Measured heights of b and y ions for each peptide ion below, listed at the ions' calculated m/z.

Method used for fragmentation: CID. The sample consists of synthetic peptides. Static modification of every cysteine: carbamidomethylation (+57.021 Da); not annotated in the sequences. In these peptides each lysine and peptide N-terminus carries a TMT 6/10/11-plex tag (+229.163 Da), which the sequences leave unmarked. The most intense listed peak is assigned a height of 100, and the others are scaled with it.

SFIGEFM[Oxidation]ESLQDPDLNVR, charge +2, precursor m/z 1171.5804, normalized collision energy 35
(1841.847 6) (b(14))
(1765.806 3) (y(15))
(1629.767 50) (b(12))
(1579.742 3) (y(13))
(1514.740 3) (b(11))
(1386.681 3) (b(10))
(1285.638 3) (y(11))
(1156.596 6) (y(10))
(1069.564 3) (y(9))
(1057.523 3) (b(7))
(956.480 3) (y(8))
(910.487 6) (b(6))
(828.421 6) (y(7))
(763.419 11) (b(5))
(713.394 100) (y(6))
(577.355 6) (b(3))
(501.314 33) (y(4))
(464.271 6) (b(2))

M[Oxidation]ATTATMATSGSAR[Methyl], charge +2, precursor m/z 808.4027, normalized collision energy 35
(1427.671 14) (b(13))
(1356.634 8) (b(12))
(1269.602 5) (b(11))
(1239.600 90) (y(13))
(1212.580 8) (b(10))
(1168.563 60) (y(12))
(1125.548 26) (b(9))
(1067.515 100) (y(11))
(1024.500 38) (b(8))
(966.467 76) (y(10))
(953.463 26) (b(7))
(895.430 72) (y(9))
(822.423 26) (b(6))
(794.383 34) (y(8))
(721.375 42) (b(5))
(663.342 45) (y(7))
(650.338 32) (b(4))
(620.304 11) (y(13)++)
(592.305 18) (y(6))
(549.290 27) (b(3))
(534.261 2) (y(11)++)
(491.257 23) (y(5))
(448.243 19) (b(2))
(404.225 12) (y(4))
(377.206 59) (b(1))
(347.204 5) (y(3))
(260.172 4) (y(2))

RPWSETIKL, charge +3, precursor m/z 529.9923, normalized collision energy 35
(1202.698 4) (y(8))
(1099.610 6) (b(7))
(986.526 6) (b(6))
(919.566 6) (y(6))
(885.478 6) (b(5))
(832.534 13) (y(5))
(756.435 4) (b(4))
(728.937 15) (b(8)++)
(703.492 66) (y(4))
(669.403 2) (b(3))
(602.444 49) (y(3))
(550.309 19) (b(7)++)
(493.766 34) (b(6)++)
(489.360 100) (y(2))
(483.324 4) (b(2))
(443.243 96) (b(5)++)
(386.271 19) (b(1))
(378.721 19) (b(4)++)
(335.205 9) (b(3)++)

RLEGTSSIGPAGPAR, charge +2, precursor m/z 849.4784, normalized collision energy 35
(1523.838 22) (b(14))
(1452.801 3) (b(13))
(1355.748 15) (b(12))
(1312.686 48) (y(14))
(1298.727 13) (b(11))
(1227.689 2) (b(10))
(1199.601 16) (y(13))
(1130.637 19) (b(9))
(1073.615 15) (b(8))
(1070.559 100) (y(12))
(1013.537 8) (y(11))
(960.531 11) (b(7))
(912.490 11) (y(10))
(873.499 2) (b(6))
(825.458 23) (y(9))
(786.467 4) (b(5))
(762.423 37) (b(14)++)
(738.426 12) (y(8))
(726.904 9) (b(13)++)
(685.419 3) (b(4))
(678.378 25) (b(12)++)
(656.846 4) (y(14)++)
(649.867 12) (b(11)++)
(628.398 56) (b(3))
(625.342 18) (y(7))
(614.348 4) (b(10)++)
(600.304 14) (y(13)++)
(568.320 8) (y(6))
(565.822 8) (b(9)++)
(537.311 1) (b(8)++)
(499.355 12) (b(2))
(480.769 4) (b(7)++)
(471.267 7) (y(5))
(456.749 2) (y(10)++)
(400.230 7) (y(4))
(386.271 21) (b(1))
(369.716 7) (y(8)++)
(343.209 4) (y(3))